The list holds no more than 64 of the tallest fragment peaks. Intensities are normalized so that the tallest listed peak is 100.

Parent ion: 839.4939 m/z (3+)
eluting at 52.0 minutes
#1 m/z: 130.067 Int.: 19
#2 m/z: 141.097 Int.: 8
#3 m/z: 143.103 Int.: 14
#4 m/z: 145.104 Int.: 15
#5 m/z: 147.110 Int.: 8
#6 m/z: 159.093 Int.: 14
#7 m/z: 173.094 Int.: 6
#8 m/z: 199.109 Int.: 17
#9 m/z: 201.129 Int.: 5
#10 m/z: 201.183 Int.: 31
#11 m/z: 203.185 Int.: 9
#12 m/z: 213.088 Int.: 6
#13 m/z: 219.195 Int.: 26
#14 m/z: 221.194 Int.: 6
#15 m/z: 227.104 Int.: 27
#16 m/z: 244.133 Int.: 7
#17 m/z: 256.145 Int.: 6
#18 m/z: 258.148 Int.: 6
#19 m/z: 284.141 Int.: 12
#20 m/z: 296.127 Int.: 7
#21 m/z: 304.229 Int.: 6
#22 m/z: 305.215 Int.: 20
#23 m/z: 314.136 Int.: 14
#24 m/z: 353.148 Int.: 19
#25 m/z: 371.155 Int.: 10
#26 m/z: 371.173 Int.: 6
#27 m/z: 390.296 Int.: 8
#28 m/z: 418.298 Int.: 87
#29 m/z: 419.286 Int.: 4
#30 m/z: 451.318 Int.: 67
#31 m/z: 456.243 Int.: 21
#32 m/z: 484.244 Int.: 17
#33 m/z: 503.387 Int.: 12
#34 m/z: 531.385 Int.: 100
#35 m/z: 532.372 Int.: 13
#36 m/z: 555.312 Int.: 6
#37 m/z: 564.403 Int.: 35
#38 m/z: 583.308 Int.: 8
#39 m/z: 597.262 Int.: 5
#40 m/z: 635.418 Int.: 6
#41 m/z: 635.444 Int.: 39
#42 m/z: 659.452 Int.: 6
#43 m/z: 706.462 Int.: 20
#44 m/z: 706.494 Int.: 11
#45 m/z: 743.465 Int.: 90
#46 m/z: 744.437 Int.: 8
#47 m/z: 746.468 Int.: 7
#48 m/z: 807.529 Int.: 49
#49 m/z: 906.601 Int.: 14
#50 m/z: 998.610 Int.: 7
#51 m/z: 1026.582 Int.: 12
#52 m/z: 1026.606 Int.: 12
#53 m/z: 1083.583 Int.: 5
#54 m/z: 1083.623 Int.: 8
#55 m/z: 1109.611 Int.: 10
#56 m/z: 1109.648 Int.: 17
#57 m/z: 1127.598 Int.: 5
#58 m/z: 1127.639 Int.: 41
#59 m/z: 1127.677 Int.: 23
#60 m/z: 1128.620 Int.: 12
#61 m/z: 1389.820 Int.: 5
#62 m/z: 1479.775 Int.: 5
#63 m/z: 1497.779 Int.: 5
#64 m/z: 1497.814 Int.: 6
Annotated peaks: 451.32 [y1 +K(itraq8)], 564.40 [y2 +L], 635.44 [y3 +A], 807.53 [y5 +TA], 906.60 [y6 +V], 1389.82 [y11], 418.30 [b1 +(itraq8)-L], 531.39 [b2 +L], 743.47 [b4 +PD], 1026.58 [b6 +PW], 1127.64 [b7 +T], 1497.78 [b11], 1109.65 [b7-H2O], 1479.78 [b11-H2O], 390.30 [a1], 503.39 [a2], 173.09 [internal-TA], 199.11 [internal-TP], 213.09 [internal-PD], 227.10 [internal-PE], 256.15 [internal-PW-CO], 258.15 [internal-SGL], 284.14 [internal-PW], 296.13 [internal-PES-H2O], 314.14 [internal-PES], 371.16 [internal-PESG], 484.24 [internal-PESGL], 583.31 [internal-PESGLV], 159.09 [imm(W)], 305.22 [cleaved tag]
ID: (itraq8)-LLPDPWTPESGLVTAALK(itraq8) (0.99)
PTMs: an iTRAQ 8-plex tag on the N-terminus and an iTRAQ 8-plex tag on K18; Molecular formula: C103[13C]14H190N26[15N]2O32; Theoretical neutral mass: 2515.4511 Da; Error: +3.5 ppm; Backbone bonds with an ion: 11 of 17; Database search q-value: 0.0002; Observed mass: 2515.460 Da; Order not fixed by the main ion series: P3-D4, P5-W6, P8-G11, T14-A15

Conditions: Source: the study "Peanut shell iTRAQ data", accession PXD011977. The sample was taken from Arachis hypogaea. The digest was prepared with trypsin. Instrument = TripleTOF 5600.